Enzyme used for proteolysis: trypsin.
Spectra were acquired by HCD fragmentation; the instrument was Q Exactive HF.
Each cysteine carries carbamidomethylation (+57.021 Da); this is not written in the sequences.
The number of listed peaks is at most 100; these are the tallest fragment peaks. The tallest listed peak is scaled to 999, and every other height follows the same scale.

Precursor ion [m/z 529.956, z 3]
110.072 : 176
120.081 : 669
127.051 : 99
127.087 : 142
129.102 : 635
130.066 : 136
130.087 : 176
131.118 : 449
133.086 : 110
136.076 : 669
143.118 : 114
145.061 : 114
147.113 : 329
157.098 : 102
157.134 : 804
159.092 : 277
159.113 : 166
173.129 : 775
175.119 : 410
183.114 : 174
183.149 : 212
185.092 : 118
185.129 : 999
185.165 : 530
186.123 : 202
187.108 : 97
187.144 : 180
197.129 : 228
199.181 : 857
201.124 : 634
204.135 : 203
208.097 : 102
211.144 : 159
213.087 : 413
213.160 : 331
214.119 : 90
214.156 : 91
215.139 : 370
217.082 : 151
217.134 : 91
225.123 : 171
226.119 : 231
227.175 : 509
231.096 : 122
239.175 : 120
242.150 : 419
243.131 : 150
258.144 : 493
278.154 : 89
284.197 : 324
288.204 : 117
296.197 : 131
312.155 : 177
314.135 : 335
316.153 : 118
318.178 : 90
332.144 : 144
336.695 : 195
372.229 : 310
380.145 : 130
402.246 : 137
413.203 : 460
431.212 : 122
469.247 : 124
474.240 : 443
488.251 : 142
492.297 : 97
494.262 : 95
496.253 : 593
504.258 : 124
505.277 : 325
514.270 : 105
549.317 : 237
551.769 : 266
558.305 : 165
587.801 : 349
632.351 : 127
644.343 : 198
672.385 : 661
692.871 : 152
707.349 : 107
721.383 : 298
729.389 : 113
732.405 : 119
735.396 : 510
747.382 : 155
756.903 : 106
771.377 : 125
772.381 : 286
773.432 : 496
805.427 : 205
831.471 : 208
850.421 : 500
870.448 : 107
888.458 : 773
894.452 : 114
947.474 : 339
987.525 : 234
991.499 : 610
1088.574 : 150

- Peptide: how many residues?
  The peptide has 13 residues.

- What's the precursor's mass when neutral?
  Computed: 1586.846 Da. Method: (m/z − 1.00728) × 3.

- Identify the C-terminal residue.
  Lysine (K)

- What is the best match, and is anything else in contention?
  LQLLEPFDKWNGK
Probability: 99%

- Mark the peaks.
  imm. F (120.081), y1-H2O+ (129.102), y1-NH3+ (130.087), y1+ (147.113), imm. W (159.092), y2-H2O+ (186.123), y2-NH3+ (187.108), y2+ (204.135), a2+ (214.156), b2-NH3+ (225.123), b2+ (242.150), y3+ (318.178), y8++ (496.253), y4+ (504.258), y9-H2O++ (551.769), y5+ (632.351), b11++ (692.871), b12++ (721.383), y6+ (747.382), y7+ (894.452), y8+ (991.499)